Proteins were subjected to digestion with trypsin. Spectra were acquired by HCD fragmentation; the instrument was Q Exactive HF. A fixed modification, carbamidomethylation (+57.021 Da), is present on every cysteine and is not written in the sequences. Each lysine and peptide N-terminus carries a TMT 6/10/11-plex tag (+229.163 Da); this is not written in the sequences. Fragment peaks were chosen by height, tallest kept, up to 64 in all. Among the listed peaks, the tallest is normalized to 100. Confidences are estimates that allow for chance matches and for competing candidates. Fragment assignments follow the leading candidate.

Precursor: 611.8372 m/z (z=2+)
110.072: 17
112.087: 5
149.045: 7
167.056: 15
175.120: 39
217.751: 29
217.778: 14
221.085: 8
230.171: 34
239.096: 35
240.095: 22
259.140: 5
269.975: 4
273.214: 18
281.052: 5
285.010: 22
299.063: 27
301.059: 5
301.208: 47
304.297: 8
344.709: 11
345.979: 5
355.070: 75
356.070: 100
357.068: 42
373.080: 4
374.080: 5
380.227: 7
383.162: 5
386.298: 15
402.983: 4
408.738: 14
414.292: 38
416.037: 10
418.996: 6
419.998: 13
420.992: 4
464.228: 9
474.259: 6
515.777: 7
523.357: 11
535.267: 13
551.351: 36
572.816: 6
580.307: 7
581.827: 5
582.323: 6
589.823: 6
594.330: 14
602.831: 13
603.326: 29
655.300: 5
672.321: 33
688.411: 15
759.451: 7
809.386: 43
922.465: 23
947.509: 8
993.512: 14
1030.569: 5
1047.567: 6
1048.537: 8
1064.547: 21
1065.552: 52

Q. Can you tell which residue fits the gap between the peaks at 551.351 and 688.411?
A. The two peaks differ by 137.060; this matches histidine (H), residue mass 137.059.

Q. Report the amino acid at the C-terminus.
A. R (arginine).

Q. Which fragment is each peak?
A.
y1 175.120
y4 464.228
y5 535.267
y6 672.321
y7 809.386
y8 922.465
b1 301.208
b2 414.292
b3 551.351
b4 688.411
b4^2 344.709
b5 759.451
b5^2 380.227
b6^2 408.738
b7 947.509
b7^2 474.259
y2-17 259.140
y6-17 655.300
b8-18^2 515.777
a1 273.214
a2 386.298
a3 523.357
precursor-18^2 602.831
precursor-17^2 603.326
H immonium 110.072
R-17 immonium 112.087
whole tag 230.171

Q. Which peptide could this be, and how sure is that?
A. AIHHAGMTR, probability 99%

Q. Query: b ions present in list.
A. b1, b2, b3, b4, b5, b6 and b7.

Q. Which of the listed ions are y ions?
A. y1, y4, y5, y6, y7 and y8.

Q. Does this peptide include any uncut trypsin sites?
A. No missed sites.